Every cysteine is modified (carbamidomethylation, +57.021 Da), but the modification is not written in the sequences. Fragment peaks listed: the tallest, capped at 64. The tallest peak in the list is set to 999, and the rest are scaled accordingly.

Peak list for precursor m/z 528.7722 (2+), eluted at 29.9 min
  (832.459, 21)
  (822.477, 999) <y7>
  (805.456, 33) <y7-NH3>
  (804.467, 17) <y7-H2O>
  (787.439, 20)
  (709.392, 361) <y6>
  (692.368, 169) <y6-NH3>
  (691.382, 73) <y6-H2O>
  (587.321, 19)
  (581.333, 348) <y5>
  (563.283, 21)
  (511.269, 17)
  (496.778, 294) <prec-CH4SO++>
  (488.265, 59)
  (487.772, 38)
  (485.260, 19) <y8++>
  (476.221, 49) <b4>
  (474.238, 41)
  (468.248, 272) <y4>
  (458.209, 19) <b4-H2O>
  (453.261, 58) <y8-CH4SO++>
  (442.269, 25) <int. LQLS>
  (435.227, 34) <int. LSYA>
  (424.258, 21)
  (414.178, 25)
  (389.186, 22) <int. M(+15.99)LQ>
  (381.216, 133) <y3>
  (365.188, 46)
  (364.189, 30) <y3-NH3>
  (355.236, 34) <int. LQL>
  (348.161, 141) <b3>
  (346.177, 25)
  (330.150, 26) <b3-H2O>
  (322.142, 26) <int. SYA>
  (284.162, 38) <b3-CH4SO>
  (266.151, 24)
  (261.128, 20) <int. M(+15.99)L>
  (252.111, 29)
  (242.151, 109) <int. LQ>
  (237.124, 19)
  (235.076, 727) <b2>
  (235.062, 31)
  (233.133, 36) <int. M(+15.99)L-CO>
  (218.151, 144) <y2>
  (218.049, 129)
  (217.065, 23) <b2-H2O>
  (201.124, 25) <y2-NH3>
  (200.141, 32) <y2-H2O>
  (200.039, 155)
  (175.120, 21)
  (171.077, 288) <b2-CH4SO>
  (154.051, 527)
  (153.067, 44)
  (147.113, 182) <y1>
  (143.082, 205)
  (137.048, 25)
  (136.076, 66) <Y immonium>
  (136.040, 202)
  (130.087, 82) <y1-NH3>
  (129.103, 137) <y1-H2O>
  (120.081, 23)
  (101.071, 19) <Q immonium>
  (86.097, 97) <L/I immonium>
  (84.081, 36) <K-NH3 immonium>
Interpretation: SM(+15.99)LQLSYAK (99%)
PTMs: oxidation on M2 | Molecular formula: C46H77N11O15S | Precursor error: -2.2 ppm | Bonds covered: 8 of 8 | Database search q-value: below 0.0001 | Measured neutral mass: 1055.530 Da | Order not fixed by the main ion series: none

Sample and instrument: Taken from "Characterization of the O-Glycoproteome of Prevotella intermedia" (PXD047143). Species sampled: Prevotella intermedia ATCC 25611 = DSM 20706. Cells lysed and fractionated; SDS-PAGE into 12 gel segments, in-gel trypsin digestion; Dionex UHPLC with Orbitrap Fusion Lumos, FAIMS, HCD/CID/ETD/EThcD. Sample conditions: strain: ATCC 25611. Proteolysis was carried out with trypsin. Mass spectrometer: Orbitrap Fusion Lumos.